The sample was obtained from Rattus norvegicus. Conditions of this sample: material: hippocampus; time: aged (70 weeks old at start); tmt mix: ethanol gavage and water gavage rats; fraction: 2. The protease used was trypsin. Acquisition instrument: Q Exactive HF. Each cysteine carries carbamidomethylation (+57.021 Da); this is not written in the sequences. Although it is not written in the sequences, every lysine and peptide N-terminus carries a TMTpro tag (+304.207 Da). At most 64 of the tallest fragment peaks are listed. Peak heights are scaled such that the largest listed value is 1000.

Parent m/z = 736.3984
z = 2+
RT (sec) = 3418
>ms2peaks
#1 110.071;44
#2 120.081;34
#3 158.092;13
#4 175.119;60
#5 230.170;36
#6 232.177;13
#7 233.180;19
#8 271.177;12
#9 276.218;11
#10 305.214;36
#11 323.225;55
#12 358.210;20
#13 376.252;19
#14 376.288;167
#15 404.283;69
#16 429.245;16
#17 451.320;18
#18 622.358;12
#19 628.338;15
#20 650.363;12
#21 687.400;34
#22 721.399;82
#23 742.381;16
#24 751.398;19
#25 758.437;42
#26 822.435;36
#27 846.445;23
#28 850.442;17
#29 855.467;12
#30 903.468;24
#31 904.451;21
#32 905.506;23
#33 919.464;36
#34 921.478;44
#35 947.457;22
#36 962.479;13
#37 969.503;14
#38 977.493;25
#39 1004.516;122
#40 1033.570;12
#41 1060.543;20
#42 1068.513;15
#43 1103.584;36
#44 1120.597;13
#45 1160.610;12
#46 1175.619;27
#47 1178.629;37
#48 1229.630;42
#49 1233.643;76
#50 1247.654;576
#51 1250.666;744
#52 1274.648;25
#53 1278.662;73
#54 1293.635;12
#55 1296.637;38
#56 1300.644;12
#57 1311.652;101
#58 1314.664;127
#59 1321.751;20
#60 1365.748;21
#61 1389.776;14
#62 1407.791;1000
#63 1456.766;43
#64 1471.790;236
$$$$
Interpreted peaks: 175.119 y1 +R, 650.363 y5, 721.399 y6 +A, 850.442 y7 +E, 921.478 y8 +A, 1068.513 y9 +M(+15.99), 404.283 b1 +V, 622.358 b3 +M(+15.99)A, 751.398 b4 +E, 822.435 b5 +A, 969.503 b6 +F, 158.092 y1-NH3, 271.177 y2-NH3, 358.210 y3-NH3, 903.468 y8-H2O, 904.451 y8-NH3, 1004.516 y9-CH4SO, 687.400 b4-CH4SO, 758.437 b5-CH4SO, 905.506 b6-CH4SO, 1033.570 b7-CH4SO, 1120.597 b8-CH4SO, 376.288 a1, 1471.790 precursor, 120.081 imm. F, 305.214 tag ion
Top candidate: VM(+15.99)AEAFQSLR - strong
Mods: oxidation on M2; Formula: C58[13C]7H107N15[15N]2O19S; Mass error: -0.2 ppm; Matched intensity: 26%; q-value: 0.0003; Source protein: Glutamate receptor 1 (Gria1, P19490); Residues: 299-308; Organism: Rattus norvegicus; Neutral mass: 1470.782 Da; Order not shown by the fragments: Q7-L9